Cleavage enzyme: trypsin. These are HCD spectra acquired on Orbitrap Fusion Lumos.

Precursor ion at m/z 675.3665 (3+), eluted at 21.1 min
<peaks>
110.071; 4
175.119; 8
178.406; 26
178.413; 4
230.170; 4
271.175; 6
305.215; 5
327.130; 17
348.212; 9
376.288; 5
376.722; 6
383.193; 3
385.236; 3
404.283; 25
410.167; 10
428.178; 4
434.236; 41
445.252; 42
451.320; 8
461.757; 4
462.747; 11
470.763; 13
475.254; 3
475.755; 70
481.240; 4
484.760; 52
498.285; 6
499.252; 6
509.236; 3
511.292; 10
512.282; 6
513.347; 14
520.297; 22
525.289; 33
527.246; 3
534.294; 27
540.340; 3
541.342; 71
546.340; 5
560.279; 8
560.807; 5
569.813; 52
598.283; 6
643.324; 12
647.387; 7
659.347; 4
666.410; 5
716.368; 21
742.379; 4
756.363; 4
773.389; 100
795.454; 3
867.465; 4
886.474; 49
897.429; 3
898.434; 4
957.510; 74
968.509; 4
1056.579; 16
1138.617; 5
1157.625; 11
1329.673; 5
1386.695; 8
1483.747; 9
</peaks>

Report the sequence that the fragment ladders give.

The neutral mass is 2023.078 Da for the 3+ precursor at m/z 675.3665.

Series: y; read from: C-terminus; start: water plus a proton (19.018):
y1 175.119: +156.101 = R
y(n) 445.252: +270.133 = a mass that would fit N + R
y(n) 560.279: +115.027 = D
y(n) 659.347: +99.068 = V
y(n) 716.368: +57.021 = G
y(n) 773.389: +57.021 = G
y(n) 886.474: +113.085 = L/I
y(n) 957.510: +71.036 = A
y(n) 1056.579: +99.069 = V
y(n) 1157.625: +101.046 = T
y(n) 1329.673: +172.048 = a mass that would fit D + G
y(n) 1386.695: +57.022 = G
y(n) 1483.747: +97.052 = P
Remaining mass between the last y ion and MH+: 540.34 = a mass that would fit H + V, after taking off the terminal +304.21

The b series goes from the N-terminus, and its starting value is a proton (1.007):
b1 404.283: +403.276 = V with the terminal +304.21
b2 541.342: +137.059 = H
b(n) 867.465: +326.123 = tentatively Y + Y
b(n) 968.509: +101.044 = T
b(n) 1138.617: +170.108 = a mass that would fit A + V, or G + L/I

That gives (+304.21)-VHPG[gap 172.048]TVALGGVD[gap 270.133]R; these steps do not settle the rest. L stands for leucine or isoleucine, which have the same mass.

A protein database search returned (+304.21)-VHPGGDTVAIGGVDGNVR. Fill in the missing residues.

- GD: calculated 172.048, observed 172.048
- GNV: calculated 270.133, observed 270.133
The whole peptide comes to 2023.077 Da, against 2023.078 measured.

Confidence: 99%
Interpreted peaks:
immonium H 110.07
y1 175.12
b2 2+ 271.18
whole tag 305.22
int PGGD 327.13
b4 2+ 348.21
a1 376.29
b5 2+ 376.72
b1 404.28
int PGGDT 428.18
b6 2+ 434.24
y4 445.25
b7-H2O 2+ 475.76
b7 2+ 484.76
a2 513.35
b8-H2O 2+ 525.29
int PGGDTV 527.25
b8 2+ 534.29
b2 541.34
y5 560.28
b9-H2O 2+ 560.81
b9 2+ 569.81
y6 659.35
y7 716.37
y16 2+ 742.38
y8-NH3 756.36
y8 773.39
b6 867.47
y9 886.47
y10 957.51
b7 968.51
y11 1056.58
b9 1138.62
y12 1157.63
y14 1329.67
y15 1386.70
y16 1483.75